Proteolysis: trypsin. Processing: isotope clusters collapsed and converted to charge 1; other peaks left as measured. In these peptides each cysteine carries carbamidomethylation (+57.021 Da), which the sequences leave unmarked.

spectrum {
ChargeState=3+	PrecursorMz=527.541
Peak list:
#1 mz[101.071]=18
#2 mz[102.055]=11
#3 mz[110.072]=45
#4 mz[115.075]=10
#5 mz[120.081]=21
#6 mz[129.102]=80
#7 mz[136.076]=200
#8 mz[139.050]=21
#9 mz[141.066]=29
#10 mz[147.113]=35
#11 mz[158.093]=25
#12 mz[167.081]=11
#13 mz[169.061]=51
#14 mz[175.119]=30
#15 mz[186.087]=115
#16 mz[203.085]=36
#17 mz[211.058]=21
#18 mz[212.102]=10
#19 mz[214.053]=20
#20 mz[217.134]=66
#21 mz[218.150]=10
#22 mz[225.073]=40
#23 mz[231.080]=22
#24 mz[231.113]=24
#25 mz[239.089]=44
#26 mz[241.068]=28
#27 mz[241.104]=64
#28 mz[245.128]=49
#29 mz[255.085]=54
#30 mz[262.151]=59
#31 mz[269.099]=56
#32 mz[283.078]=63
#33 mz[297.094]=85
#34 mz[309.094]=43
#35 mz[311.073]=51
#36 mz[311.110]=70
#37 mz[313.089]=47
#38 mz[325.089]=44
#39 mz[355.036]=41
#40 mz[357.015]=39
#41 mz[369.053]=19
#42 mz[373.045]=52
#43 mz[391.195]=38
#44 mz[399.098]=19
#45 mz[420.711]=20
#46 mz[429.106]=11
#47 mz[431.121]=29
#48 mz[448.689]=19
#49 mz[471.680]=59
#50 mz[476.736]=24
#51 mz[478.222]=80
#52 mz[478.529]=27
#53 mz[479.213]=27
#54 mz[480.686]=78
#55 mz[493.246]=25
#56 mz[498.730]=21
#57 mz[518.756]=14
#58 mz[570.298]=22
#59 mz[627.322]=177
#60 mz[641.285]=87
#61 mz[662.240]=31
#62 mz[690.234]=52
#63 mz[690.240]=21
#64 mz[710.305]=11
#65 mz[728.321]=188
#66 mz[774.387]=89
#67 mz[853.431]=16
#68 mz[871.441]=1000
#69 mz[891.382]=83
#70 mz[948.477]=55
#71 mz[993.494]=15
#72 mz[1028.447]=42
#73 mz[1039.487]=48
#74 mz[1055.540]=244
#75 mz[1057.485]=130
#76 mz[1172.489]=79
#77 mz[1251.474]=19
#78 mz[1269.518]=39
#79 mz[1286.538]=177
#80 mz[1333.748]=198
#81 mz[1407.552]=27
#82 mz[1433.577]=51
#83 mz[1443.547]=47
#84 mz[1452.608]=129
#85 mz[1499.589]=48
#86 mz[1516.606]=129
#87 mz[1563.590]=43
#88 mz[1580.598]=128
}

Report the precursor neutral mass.
1579.601 Da; that is (m/z − 1.00728) times 3.

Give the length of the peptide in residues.
It contains 13 residues.

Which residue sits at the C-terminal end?
It is arginine (R).

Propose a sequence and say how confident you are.
1. M[Oxidation]M[Oxidation]NGSHYSYSESR (0.99)

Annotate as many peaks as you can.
[(175.119, "y1 +R"), (262.151, "y2 +S"), (391.195, "y3 +E"), (478.222, "y4 +S"), (641.285, "y5 +Y"), (728.321, "y6 +S"), (891.382, "y7 +Y"), (1028.447, "y8 +H"), (1172.489, "y10 +GS"), (1286.538, "y11 +N"), (1433.577, "y12 +M[Oxidation]"), (478.529, "y12+++"), (690.234, "b6"), (158.093, "y1-NH3"), (245.128, "y2-NH3"), (710.305, "y6-H2O"), (1269.518, "y11-NH3"), (231.080, "b2-CH4SO"), (662.240, "a6"), (102.055, "immonium E"), (110.072, "immonium H"), (136.076, "immonium Y")]